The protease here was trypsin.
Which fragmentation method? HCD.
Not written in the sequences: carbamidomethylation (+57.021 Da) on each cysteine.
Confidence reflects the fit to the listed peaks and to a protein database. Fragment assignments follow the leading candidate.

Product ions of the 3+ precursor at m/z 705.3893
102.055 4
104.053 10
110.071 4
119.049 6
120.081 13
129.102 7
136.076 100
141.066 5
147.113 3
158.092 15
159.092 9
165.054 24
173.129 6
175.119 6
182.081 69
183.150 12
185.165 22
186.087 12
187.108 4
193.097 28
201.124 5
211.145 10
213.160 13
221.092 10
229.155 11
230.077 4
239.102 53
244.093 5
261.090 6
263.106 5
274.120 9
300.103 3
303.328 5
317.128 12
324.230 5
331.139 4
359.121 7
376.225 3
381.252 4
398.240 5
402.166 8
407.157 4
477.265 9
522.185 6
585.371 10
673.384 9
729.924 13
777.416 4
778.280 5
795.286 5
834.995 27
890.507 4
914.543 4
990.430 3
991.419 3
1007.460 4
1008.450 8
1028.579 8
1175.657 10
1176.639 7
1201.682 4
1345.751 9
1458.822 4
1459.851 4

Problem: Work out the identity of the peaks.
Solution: 175.119 [y1] | 585.371 [y5] | 914.543 [y8] | 1028.579 [y9] | 1175.657 [y10] | 1345.751 [y12] | 673.384 [y12++] | 729.924 [y13++] | 834.995 [y15++] | 186.087 [b2] | 317.128 [b3] | 890.507 [y16-H2O++] | 300.103 [b3-NH3] | 158.092 [a2] | 324.230 [internal PIL] | 381.252 [internal PILG] | 102.055 [immonium E] | 104.053 [immonium M] | 120.081 [immonium F]

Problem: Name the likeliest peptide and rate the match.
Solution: NAMEPILGLFNSNKPSLIR [almost certain]

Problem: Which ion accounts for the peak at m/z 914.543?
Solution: For m/z 914.543, the assignment is y8: the last 8 residues (SNKPSLIR), charge 1+.

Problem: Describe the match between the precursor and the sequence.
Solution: Error +5.0 ppm vs. calculated m/z 705.3857.

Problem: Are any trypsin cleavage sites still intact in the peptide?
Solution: Missed cleavages: none.